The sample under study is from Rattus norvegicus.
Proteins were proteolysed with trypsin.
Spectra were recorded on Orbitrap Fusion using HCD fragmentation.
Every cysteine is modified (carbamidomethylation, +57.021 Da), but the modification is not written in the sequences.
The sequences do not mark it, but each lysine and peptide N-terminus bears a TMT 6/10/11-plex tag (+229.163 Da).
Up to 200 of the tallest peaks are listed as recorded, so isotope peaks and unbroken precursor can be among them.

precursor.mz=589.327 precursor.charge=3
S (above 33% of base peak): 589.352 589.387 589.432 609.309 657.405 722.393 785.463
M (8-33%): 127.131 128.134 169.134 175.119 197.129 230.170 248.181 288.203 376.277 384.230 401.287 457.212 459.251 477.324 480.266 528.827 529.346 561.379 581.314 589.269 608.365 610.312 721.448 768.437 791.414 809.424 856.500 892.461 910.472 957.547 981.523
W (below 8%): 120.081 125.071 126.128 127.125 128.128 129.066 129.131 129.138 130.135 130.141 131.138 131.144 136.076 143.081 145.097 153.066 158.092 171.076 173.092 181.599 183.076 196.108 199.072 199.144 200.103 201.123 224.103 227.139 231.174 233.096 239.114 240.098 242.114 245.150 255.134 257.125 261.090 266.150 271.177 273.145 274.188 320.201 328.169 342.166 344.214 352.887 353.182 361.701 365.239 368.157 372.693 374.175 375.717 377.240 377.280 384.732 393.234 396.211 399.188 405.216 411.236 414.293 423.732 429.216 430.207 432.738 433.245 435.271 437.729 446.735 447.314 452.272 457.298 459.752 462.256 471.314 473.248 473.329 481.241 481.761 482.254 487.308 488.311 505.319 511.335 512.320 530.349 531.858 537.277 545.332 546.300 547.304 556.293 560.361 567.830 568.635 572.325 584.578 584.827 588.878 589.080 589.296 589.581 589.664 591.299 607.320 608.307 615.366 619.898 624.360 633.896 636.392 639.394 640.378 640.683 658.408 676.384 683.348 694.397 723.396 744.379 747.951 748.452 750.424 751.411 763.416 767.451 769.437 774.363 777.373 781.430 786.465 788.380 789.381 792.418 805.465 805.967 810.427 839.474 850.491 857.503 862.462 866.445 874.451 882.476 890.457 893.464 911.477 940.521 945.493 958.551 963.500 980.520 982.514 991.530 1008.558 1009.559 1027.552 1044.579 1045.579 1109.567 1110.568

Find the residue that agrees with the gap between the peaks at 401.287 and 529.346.
The observed gap, 128.059, agrees with the residue mass of glutamine (Q), 128.059.

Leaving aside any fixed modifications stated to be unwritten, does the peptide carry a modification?
No reportable modification.

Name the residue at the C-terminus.
Arginine, symbol R.

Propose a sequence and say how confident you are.
YSELSTAQQQLIR (99%)

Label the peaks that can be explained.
[(126.128, "tag reporter"), (127.125, "tag reporter"), (127.131, "tag reporter"), (128.128, "tag reporter"), (128.134, "tag reporter"), (129.131, "tag reporter"), (129.138, "tag reporter"), (130.135, "tag reporter"), (130.141, "tag reporter"), (131.138, "tag reporter"), (131.144, "tag reporter"), (136.076, "immonium Y"), (145.097, "internal-TA-CO"), (158.092, "y1-NH3"), (173.092, "internal-TA"), (175.119, "y1"), (200.103, "internal-AQ"), (201.123, "internal-LS"), (230.170, "intact tag"), (231.174, "intact tag isotope"), (257.125, "internal-QQ"), (271.177, "y2-NH3"), (288.203, "y2"), (365.239, "a1"), (393.234, "b1"), (401.287, "y3"), (452.272, "a2"), (462.256, "b2-H2O"), (480.266, "b2"), (511.335, "y4-H2O"), (512.320, "y4-NH3"), (529.346, "y4"), (530.349, "y4 isotope"), (581.314, "a3"), (591.299, "b3-H2O"), (609.309, "b3"), (610.312, "b3 isotope"), (640.378, "y5-NH3"), (657.405, "y5"), (658.408, "y5 isotope"), (694.397, "a4"), (722.393, "b4"), (723.396, "b4 isotope"), (768.437, "y6-NH3"), (769.437, "y6-NH3 isotope"), (781.430, "a5"), (785.463, "y6"), (786.465, "y6 isotope"), (791.414, "b5-H2O"), (792.418, "b5-H2O isotope"), (809.424, "b5"), (810.427, "b5 isotope"), (839.474, "y7-NH3"), (856.500, "y7"), (857.503, "y7 isotope"), (882.476, "a6"), (892.461, "b6-H2O"), (893.464, "b6-H2O isotope"), (910.472, "b6"), (911.477, "b6 isotope"), (940.521, "y8-NH3"), (957.547, "y8"), (958.551, "y8 isotope"), (963.500, "b7-H2O"), (1027.552, "y9-NH3"), (1044.579, "y9"), (1045.579, "y9 isotope"), (1109.567, "b8"), (1110.568, "b8 isotope")]

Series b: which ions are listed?
b1, b2, b3, b4, b5, b6 and b8.